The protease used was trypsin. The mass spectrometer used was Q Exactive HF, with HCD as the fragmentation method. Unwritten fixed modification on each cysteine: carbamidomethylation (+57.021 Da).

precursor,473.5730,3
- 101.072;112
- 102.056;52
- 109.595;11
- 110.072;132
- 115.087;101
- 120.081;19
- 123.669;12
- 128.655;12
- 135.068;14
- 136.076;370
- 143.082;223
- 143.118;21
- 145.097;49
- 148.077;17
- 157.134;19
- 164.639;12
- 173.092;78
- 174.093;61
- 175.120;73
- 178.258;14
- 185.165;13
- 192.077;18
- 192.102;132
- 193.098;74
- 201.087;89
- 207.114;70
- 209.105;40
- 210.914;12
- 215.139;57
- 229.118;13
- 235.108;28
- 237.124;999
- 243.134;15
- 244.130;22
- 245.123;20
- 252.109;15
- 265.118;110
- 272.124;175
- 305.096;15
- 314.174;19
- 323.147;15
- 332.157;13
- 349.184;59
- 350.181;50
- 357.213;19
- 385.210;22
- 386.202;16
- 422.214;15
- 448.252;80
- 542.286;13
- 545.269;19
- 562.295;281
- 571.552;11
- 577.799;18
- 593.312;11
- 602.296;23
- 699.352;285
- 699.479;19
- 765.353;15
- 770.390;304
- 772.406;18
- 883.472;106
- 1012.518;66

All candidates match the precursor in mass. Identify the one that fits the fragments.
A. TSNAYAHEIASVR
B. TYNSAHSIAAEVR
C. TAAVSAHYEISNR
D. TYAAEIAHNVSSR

Option D. Per candidate, the matched b and y ions number 1 for A, 3 for B, 3 for C and 12 for D.

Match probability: 99%
Fragment assignments:
175.120 → y1
349.184 → y3
448.252 → y4
562.295 → y5
699.352 → y6
350.181 → y6++
770.390 → y7
883.472 → y8
1012.518 → y9
542.286 → y10++
577.799 → y11++
265.118 → b2
245.123 → y2-NH3
332.157 → y3-NH3
545.269 → y5-NH3
237.124 → a2
115.087 → int AA-CO
143.082 → int AA
173.092 → int AE-CO
201.087 → int AE
207.114 → int YA-CO
209.105 → int AH
215.139 → int EI-CO
235.108 → int YA
243.134 → int EI
252.109 → int HN
272.124 → int AAE
314.174 → int AEI
323.147 → int AHN
385.210 → int AAEI
422.214 → int AHNV
102.056 → immonium E
110.072 → immonium H
136.076 → immonium Y